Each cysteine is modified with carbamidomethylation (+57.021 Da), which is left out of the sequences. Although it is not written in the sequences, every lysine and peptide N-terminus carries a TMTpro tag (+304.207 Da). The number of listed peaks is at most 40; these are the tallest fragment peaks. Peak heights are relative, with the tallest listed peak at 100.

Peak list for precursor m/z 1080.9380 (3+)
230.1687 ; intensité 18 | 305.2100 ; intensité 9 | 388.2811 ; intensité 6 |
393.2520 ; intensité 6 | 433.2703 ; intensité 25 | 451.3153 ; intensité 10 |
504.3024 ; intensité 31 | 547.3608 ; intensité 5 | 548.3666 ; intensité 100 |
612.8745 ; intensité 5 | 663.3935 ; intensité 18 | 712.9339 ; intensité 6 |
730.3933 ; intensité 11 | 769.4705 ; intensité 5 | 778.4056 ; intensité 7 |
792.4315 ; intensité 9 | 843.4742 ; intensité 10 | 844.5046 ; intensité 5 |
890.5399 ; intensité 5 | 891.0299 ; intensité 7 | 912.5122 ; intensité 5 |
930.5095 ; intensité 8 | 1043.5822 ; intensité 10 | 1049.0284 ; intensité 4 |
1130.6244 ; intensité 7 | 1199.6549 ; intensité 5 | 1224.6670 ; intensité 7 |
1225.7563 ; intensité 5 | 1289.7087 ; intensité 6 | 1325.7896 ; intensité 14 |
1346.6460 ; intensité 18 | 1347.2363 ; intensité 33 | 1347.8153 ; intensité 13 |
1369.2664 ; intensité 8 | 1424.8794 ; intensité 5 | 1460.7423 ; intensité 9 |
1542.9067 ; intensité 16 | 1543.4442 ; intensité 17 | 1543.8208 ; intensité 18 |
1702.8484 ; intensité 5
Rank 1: QAPELSLSSQDLELVTKEDPK at M+1 (probable)
Theoretical neutral mass: 3238.8118 Da
Intensity explained: 62%
Protein: DNA fragmentation factor subunit alpha (DFFA, O00273)
Position in protein: 249-269
Species: Homo sapiens
Order not fixed by the main ion series: P3-E4, S9-D11, L12-E13
Matched peaks:
230.1687 ; intensité 18 unassigned | 305.2100 ; intensité 9 tag ion | 388.2811 ; intensité 6 unassigned |
393.2520 ; intensité 6 unassigned | 433.2703 ; intensité 25 b1 | 451.3153 ; intensité 10 y1 |
504.3024 ; intensité 31 b2 | 547.3608 ; intensité 5 unassigned | 548.3666 ; intensité 100 y2 |
612.8745 ; intensité 5 y5^2+ | 663.3935 ; intensité 18 y3 | 712.9339 ; intensité 6 y7^2+ |
730.3933 ; intensité 11 b4 | 769.4705 ; intensité 5 y8^2+ | 778.4056 ; intensité 7 unassigned |
792.4315 ; intensité 9 y4 | 843.4742 ; intensité 10 b5 | 844.5046 ; intensité 5 unassigned |
890.5399 ; intensité 5 y10^2+ | 891.0299 ; intensité 7 unassigned | 912.5122 ; intensité 5 b6-H2O |
930.5095 ; intensité 8 b6 | 1043.5822 ; intensité 10 b7 | 1049.0284 ; intensité 4 unassigned |
1130.6244 ; intensité 7 b8 | 1199.6549 ; intensité 5 b9-H2O | 1224.6670 ; intensité 7 b17^2+ |
1225.7563 ; intensité 5 unassigned | 1289.7087 ; intensité 6 unassigned | 1325.7896 ; intensité 14 y6 |
1346.6460 ; intensité 18 unassigned | 1347.2363 ; intensité 33 unassigned | 1347.8153 ; intensité 13 unassigned |
1369.2664 ; intensité 8 unassigned | 1424.8794 ; intensité 5 y7 | 1460.7423 ; intensité 9 b11 |
1542.9067 ; intensité 16 unassigned | 1543.4442 ; intensité 17 unassigned | 1543.8208 ; intensité 18 unassigned |
1702.8484 ; intensité 5 b13

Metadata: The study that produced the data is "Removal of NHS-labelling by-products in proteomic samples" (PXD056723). Species listed for the study: Homo sapiens and Bos taurus. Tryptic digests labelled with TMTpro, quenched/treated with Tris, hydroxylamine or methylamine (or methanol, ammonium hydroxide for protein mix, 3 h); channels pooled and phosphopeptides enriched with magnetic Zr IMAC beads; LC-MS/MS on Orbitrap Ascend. Proteolysis was carried out with trypsin. The instrument in this experiment was Orbitrap Ascend; ions were fragmented by HCD.